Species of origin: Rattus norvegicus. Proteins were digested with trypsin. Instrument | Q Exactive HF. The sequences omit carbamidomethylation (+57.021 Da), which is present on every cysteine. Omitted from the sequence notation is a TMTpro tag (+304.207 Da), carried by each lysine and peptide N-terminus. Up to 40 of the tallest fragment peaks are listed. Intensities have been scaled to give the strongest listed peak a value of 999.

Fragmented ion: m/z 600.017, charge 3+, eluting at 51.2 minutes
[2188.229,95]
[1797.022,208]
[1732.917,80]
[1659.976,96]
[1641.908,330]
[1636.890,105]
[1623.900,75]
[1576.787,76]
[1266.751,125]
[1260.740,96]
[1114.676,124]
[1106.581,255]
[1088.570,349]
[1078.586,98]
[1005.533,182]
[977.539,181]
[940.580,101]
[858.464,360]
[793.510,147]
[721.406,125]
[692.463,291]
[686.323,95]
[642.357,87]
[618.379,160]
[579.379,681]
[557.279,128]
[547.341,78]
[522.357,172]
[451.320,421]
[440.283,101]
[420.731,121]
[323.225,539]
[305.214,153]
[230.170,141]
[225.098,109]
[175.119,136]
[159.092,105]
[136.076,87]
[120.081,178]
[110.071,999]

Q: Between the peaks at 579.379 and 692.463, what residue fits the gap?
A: That is a gap of 113.084, so it matches leucine or isoleucine (L/I) (residue mass 113.084).

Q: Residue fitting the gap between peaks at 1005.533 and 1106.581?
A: A residue mass of 101.048, that of threonine (T), matches the observed gap of 101.048.

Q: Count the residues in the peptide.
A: 11 residues in total.

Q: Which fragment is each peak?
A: 110.071 -> immonium H, 120.081 -> immonium F, 305.214 -> cleaved tag, 420.731 -> b5-H2O++, 451.320 -> y1, 522.357 -> y2, 579.379 -> y3, 692.463 -> y4, 793.510 -> y5, 858.464 -> b5, 940.580 -> y6, 977.539 -> a6, 1005.533 -> b6, 1078.586 -> a7, 1088.570 -> b7-H2O, 1106.581 -> b7

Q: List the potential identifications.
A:
* HSTLDFTLGAK	confident

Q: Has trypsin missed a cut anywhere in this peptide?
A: There are none.

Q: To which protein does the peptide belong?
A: Spermine synthase (Sms, Q3MIE9), residues 6 to 16; it is shared, with other genes numbering 1.

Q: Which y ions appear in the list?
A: y1, y2, y3, y4, y5 and y6.

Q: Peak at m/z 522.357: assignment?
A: The ion y2 accounts for m/z 522.357: the last 2 residues (AK), charge 1+.